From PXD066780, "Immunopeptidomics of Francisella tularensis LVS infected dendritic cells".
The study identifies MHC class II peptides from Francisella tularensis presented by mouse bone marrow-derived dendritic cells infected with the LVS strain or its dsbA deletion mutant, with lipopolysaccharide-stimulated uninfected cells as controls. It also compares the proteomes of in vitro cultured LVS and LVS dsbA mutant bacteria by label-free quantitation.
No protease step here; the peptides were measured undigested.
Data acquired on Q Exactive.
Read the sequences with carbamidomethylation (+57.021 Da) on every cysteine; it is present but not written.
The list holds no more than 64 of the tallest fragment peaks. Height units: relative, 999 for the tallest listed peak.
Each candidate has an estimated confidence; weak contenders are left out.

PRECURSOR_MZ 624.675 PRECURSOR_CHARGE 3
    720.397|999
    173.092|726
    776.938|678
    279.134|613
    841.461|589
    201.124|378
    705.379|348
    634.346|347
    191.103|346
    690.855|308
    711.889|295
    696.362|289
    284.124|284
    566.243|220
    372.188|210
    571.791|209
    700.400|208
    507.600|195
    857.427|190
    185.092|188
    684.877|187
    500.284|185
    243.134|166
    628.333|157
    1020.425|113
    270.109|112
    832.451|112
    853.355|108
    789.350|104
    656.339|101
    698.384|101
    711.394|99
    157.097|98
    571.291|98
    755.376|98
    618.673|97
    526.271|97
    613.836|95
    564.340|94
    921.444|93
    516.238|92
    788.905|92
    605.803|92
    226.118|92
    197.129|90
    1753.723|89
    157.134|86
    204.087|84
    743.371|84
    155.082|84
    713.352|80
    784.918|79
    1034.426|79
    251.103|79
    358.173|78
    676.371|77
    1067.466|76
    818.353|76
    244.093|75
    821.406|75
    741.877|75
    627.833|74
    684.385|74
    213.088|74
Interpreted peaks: 191.10 [y2] | 372.19 [b4] | 500.28 [b5] | 700.40 [b7] | 684.88 [b14 2+] | 720.40 [b15 2+] | 776.94 [b16 2+] | 841.46 [b17 2+] | 173.09 [y2-H2O] | 627.83 [y13-NH3 2+] | 676.37 [b14-NH3 2+] | 711.39 [b15-H2O 2+] | 711.89 [b15-NH3 2+] | 832.45 [b17-H2O 2+] | 618.67 [prec-H2O 3+] | 155.08 [int(GP)] | 185.09 [int(PD-CO)] | 201.12 [int(TV)] | 213.09 [int(PD)] | 243.13 [int(LE)] | 244.09 [int(GAD)] | 270.11 [int(GPD)]
Suggested sequence: KGADKTVKGPDGLTALEAT
Estimated confidence: 0.90
Next best: none close
Calculated monoisotopic mass: 1871.0000 Da | Share of listed intensity explained: 50% | Backbone bonds with an ion: 7 of 18 | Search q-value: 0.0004 | From protein: Myotrophin (Mtpn, P62774) | Position in protein: 90-108 | Observed mass: 1871.003 Da | Order not shown by the fragments: K1-D4, T6-V7, K8-T14, A18-T19